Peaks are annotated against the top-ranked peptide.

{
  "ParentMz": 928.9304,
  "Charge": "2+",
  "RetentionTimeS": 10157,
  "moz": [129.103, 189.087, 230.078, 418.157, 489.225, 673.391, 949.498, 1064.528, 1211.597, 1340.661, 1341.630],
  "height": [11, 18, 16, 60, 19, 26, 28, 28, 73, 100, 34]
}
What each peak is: {"y1-H2O": 129.103, "b2": 189.087, "int. ND": 230.078, "b4": 418.157, "y6": 673.391, "y8": 949.498, "y9": 1064.528, "y10": 1211.597}
Putative peptide: STNDVEFDFEGENLIK (confidence 90%)
Modifications: none; Chemical formula: C81H121N19O31; Calculated monoisotopic mass: 1855.8476 Da; Protein: GS catalytic domain-containing protein (GLNN, B8CGK1)

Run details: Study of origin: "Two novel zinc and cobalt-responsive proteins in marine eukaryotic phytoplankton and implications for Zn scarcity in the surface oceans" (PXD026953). Conditions of this sample: organism: Thalassiosira pseudonana; strain: CCMP1335; material: whole cells; treatment: zinc added (no cobalt); time: log phase; medium: EDTA-buffered trace metal seawater medium. Enzyme: trypsin. Mass spectrometer: Q Exactive.